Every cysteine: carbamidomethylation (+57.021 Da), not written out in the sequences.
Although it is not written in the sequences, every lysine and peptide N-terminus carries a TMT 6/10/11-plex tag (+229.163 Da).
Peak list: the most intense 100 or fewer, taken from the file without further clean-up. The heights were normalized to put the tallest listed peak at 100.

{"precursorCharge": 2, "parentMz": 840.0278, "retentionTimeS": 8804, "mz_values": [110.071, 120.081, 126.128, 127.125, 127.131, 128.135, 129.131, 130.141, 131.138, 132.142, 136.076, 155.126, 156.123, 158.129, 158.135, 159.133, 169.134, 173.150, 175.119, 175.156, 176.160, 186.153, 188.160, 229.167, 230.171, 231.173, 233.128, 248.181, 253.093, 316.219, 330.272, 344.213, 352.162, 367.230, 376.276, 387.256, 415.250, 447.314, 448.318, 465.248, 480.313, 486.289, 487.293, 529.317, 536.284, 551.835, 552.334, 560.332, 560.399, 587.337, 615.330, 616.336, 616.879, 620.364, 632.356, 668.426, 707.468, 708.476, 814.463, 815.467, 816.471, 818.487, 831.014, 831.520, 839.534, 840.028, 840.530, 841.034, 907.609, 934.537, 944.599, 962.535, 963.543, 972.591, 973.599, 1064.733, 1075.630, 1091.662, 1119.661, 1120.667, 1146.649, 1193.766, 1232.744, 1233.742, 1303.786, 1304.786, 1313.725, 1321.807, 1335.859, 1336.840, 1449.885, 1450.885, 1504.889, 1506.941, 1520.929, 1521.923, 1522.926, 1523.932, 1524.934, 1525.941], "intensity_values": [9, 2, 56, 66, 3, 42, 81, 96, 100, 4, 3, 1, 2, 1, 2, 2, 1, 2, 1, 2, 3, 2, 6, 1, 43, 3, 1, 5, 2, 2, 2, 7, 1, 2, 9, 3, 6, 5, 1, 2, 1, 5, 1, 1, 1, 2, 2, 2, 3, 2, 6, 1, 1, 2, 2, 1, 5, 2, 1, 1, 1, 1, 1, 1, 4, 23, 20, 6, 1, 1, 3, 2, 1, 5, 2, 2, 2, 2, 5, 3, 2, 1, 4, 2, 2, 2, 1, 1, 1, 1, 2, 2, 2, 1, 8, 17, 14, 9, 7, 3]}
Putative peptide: NAAEKFLAK
P(correct): 99%
Other candidates: nothing close
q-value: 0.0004
Ions assigned: imm F at 120.081 | tag reporter at 126.128 | tag reporter at 127.125 | tag reporter at 127.131 | tag reporter at 128.135 | tag reporter at 129.131 | tag reporter at 130.141 | tag reporter at 131.138 | tag reporter M+1 at 132.142 | tag ion at 230.171 | tag ion M+1 at 231.173 | a1 at 316.219 | b1 at 344.213 | y1 at 376.276 | a2 at 387.256 | b2 at 415.250 | y2 at 447.314 | y2 M+1 at 448.318 | b3 at 486.289 | b3 M+1 at 487.293 | b6 2+ at 560.332 | y3 at 560.399 | a4 at 587.337 | b4 at 615.330 | b4 M+1 at 616.336 | b7 2+ at 616.879 | y8 2+ at 668.426 | y4 at 707.468 | y4 M+1 at 708.476 | precursor-H2O 2+ at 831.014 | precursor-H2O 2+ M+1 at 831.520 | precursor 2+ at 840.028 | precursor 2+ M+1 at 840.530 | precursor 2+ M+2 at 841.034 | a5 at 944.599 | b5 at 972.591 | b5 M+1 at 973.599 | y5 at 1064.733 | a6 at 1091.662 | b6 at 1119.661 | b6 M+1 at 1120.667 | y6 at 1193.766 | b7 at 1232.744 | b7 M+1 at 1233.742 | b8 at 1303.786 | b8 M+1 at 1304.786 | y8 at 1335.859

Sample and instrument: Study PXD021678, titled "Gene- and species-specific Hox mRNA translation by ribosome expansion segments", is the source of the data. The sample was obtained from Mus musculus. The study asks how a stem-loop in the 5' UTR of mouse Hoxa9 mRNA recruits ribosomes through rRNA expansion segment ES9S. RNA-protein complexes were pulled down with 4xS1m-aptamer fusion RNAs (Hoxa9 elements P3 and P4 in C3H/10T1/2 cell lysate; Hoxa9 IRES180 and an unrelated viral IRES in E11.5 embryo lysate) against an aptamer-only control, and quantified by TMT 6plex. The digest was prepared with trypsin. Fragmentation by HCD; spectra measured on LTQ Orbitrap Elite.